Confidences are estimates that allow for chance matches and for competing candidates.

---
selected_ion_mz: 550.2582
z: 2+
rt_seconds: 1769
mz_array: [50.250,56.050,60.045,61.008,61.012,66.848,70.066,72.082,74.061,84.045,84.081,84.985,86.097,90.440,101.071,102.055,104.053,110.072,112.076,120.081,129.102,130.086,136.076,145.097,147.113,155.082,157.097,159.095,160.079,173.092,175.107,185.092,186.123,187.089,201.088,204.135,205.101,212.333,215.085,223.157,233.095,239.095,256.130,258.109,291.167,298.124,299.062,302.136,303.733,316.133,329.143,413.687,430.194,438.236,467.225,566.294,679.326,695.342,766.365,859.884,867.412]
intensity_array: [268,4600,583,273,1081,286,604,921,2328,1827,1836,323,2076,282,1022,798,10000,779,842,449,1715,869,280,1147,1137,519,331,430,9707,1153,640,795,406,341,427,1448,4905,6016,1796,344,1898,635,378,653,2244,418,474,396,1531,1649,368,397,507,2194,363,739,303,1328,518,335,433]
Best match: MTTAEQFSGK, probability 0.99
Mods: none | Calculated monoisotopic mass: 1098.5016 Da | Error: +0.3 ppm | Share of listed intensity explained: 52% | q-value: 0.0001 | Residues whose order the peaks leave open: M1-T2
Annotation:
ion	m/z
y1+	147.113
y2+	204.135
y3+	291.167
y4+	438.236
y5+	566.294
y6+	695.342
y7+	766.365
y8+	867.412
b2+	233.095
y1-H2O+	129.102
y1-NH3+	130.086
y2-H2O+	186.123
b2-H2O+	215.085
b3-H2O+	316.133
a2+	205.101
int. TAE	302.136
int. TAEQ	430.194
immonium S	60.045
immonium T	74.061
immonium E-H2O	84.045
immonium K-NH3	84.081
immonium Q	101.071
immonium E	102.055
immonium M	104.053
immonium F	120.081

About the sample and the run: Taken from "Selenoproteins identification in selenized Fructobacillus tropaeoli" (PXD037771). The sample was taken from Fructobacillus tropaeoli. Sample conditions: strain: CRL 2034; material: cell-free extract; medium: MRSf; time: 24 h growth; extract: size-exclusion chromatography selenium peak fraction, trypsin digest. Protease for the digest: trypsin. Fragmentation was carried out by HCD, with Q Exactive HF as the instrument.